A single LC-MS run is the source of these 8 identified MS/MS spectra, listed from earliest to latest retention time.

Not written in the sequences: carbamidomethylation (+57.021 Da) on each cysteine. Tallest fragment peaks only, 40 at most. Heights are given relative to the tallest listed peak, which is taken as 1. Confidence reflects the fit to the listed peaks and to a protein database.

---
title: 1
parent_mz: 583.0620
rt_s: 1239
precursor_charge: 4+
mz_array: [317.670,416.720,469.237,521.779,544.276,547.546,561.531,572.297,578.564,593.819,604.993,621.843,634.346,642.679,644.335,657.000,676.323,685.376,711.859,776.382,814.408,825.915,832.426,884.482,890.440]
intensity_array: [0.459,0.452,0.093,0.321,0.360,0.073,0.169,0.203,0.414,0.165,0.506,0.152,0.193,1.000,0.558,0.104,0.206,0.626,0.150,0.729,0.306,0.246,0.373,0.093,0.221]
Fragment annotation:
317.67  y5^2
832.43  y7 +PT
416.72  y7^2
521.78  y9^2 +PI
621.84  y11^2 +VT
604.99  y16^3
642.68  y17^3 +I
685.38  y18^3 +K
544.28  b10^2
593.82  b11^2 +V
644.34  b12^2 +T
814.41  y7-H2O
578.56  parent-H2O^4
Putative peptide: SGMKIGRIEDVTPIPTDSTRR
Match confidence: probable

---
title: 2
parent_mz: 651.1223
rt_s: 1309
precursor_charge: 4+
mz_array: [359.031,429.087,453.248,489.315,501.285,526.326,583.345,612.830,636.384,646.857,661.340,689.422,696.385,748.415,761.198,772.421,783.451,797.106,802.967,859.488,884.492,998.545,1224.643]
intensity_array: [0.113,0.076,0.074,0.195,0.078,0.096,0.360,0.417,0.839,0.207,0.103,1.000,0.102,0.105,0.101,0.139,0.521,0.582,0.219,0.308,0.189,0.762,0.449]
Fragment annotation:
489.32  y4
636.38  y5 +F
783.45  y6 +F
884.49  y7 +T
998.55  y8 +N
1224.64  y10 +PE
612.83  y10^2
797.11  y21^3
689.42  b13^2
859.49  b16^2 +PEN
661.34  y11-NH3^2
646.86  parent-NH3^4
Putative peptide: LVGQIAKRQAVVNPENTFFSVKR
Match confidence: probable

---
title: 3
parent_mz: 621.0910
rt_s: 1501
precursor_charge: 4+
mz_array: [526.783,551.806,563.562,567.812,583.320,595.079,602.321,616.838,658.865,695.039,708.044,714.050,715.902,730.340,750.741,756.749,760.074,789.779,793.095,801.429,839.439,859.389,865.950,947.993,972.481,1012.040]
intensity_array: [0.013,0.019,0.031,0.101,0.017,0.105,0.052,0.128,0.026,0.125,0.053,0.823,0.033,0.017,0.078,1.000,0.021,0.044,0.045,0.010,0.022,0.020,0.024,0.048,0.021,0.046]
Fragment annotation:
602.32  y10^2
658.87  y11^2 +L
801.43  y14^2 +GDI
865.95  y15^2 +E
695.04  y18^3 +PVR
714.05  y19^3 +G
756.75  y20^3 +K
567.81  y20^4
789.78  y21^3 +V
526.78  b10^2
583.32  b11^2 +I
859.39  y7-NH3
972.48  y8-NH3
616.84  parent-NH3^4
Putative peptide: NVKGPVREGDILTLLESEREAR
Match confidence: probable

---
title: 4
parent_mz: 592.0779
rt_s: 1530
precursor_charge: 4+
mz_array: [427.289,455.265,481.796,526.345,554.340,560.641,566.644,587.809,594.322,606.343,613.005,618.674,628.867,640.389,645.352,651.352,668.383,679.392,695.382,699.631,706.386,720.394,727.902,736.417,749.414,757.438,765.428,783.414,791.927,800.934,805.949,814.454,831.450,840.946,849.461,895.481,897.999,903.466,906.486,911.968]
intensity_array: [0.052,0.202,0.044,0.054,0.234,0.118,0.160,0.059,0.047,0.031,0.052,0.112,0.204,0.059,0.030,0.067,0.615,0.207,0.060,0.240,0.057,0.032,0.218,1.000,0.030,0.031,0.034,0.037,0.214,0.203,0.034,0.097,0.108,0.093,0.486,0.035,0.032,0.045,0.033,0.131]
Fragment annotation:
481.80  y8^2
628.87  y10^2 +FF
679.39  y11^2 +T
736.42  y12^2 +N
800.93  y13^2 +E
849.46  y14^2 +P
566.64  y14^3
906.49  y15^2 +N
554.34  b5
668.38  b6 +N
765.43  b7 +P
727.90  y12-NH3^2
791.93  y13-H2O^2
840.95  y14-NH3^2
651.35  b6-NH3
526.35  a5
640.39  a6
Putative peptide: RQAVVNPENTFFSVKRFIGR
Match confidence: probable

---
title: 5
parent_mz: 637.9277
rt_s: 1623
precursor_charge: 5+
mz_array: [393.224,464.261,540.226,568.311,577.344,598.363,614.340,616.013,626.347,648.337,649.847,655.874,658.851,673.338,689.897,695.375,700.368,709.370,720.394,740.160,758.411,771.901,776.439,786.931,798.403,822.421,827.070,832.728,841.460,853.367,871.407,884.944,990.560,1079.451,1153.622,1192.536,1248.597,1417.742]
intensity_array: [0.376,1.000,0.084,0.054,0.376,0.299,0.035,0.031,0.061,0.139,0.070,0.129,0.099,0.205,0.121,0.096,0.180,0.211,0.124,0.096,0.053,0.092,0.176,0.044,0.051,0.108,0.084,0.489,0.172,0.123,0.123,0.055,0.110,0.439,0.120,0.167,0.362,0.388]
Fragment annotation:
393.22  y3 +AFR
464.26  y4 +A
577.34  y5 +L
771.90  y13^2
884.94  y15^2 +PE
648.34  b6
776.44  b7 +K
990.56  b9 +LT
1153.62  b10 +Y
658.85  b11^2 +Y
1417.74  b12 +T
709.37  b12^2
822.42  b14^2 +PE
1248.60  b21^2
832.73  b21^3
758.41  b7-H2O
568.31  b10-H2O^2
649.85  b11-H2O^2
700.37  b12-H2O^2
Putative peptide: AGVKEYKLTYYTPEYETKDTDILAAFR
Match confidence: probable

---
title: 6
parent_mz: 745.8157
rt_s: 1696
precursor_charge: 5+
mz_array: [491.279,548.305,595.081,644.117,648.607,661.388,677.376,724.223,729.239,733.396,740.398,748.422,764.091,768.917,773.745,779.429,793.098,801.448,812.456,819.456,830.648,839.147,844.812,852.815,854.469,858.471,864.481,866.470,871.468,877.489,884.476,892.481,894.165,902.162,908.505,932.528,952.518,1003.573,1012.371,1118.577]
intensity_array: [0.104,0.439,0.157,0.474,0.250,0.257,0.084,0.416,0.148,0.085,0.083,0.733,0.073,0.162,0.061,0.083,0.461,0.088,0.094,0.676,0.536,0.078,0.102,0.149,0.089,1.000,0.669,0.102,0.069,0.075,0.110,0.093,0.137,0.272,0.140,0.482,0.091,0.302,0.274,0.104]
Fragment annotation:
491.28  y5
548.31  y6 +G
661.39  y7 +I
748.42  y8 +S
819.46  y9 +A
932.53  y10 +L
1003.57  y11 +A
793.10  b23^3
864.48  b25^3 +LT
801.45  y9-H2O
740.40  b14-NH3^2
Putative peptide: KKPHVNIGTIGHVDHGKTTLTAALTMALASIGSSVAK
Match confidence: probable

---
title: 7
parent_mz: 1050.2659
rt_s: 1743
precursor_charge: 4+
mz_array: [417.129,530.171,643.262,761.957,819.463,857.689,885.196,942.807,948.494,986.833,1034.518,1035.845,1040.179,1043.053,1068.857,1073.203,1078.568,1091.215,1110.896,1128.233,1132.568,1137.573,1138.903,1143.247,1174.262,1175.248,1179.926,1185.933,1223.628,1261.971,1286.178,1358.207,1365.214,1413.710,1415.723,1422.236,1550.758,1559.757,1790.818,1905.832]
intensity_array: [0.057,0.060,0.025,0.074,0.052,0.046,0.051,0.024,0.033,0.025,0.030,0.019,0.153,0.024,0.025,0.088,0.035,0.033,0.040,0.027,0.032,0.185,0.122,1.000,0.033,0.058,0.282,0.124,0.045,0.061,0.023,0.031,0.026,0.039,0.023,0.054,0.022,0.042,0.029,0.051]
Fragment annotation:
761.96  y14^2
819.46  y15^2 +D
1043.05  y20^2
1078.57  y21^2 +A
1286.18  y25^2
1365.21  y27^2 +GT
1422.24  y28^2 +N
948.49  y28^3
986.83  y29^3 +D
1559.76  y30^2 +C
1040.18  y30^3
1073.20  y31^3 +V
1110.90  y32^3 +L
1143.25  y33^3 +P
1185.93  y34^3 +Q
1223.63  y35^3 +I
1261.97  y36^3 +D
530.17  b5
643.26  b6 +I
1550.76  y30-H2O^2
Putative peptide: (+42.01)-ADGEDIQPLVCDNGTGMVKAGFAGDDAPRAVFPSIVGRPR
Match confidence: probable

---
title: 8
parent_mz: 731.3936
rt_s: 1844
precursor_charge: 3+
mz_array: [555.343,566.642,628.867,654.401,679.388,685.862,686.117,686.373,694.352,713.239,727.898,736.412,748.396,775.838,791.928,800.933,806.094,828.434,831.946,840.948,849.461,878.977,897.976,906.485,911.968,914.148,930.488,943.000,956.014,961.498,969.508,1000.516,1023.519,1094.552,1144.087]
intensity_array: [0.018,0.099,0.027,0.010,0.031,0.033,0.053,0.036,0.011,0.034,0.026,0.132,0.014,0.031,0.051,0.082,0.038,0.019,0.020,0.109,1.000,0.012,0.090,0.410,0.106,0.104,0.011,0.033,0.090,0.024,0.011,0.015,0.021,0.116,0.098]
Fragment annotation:
628.87  y10^2
679.39  y11^2 +T
736.41  y12^2 +N
800.93  y13^2 +E
849.46  y14^2 +P
906.49  y15^2 +N
956.01  y16^2 +V
727.90  y12-NH3^2
791.93  y13-H2O^2
840.95  y14-NH3^2
897.98  y15-NH3^2
1000.52  b18-H2O^2
Putative peptide: (-17.03)-QAVVNPENTFFSVKRFIGR
Match confidence: probable

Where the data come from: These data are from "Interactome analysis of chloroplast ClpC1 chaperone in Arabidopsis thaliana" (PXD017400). The analysed material came from Arabidopsis thaliana. In vivo substrate trapping of the chloroplast chaperone CLPC1 in Arabidopsis thaliana. Rosette leaf extracts from plants expressing STREPII-tagged CLPC1 wild type or a Walker B trap mutant were affinity purified and analysed by gel-slice LC-MS/MS to find enriched interactors. Recorded for this sample: material: rosette leaf, StrepTactin affinity eluate. Protein cleavage by trypsin. The measurements were made on Q Exactive.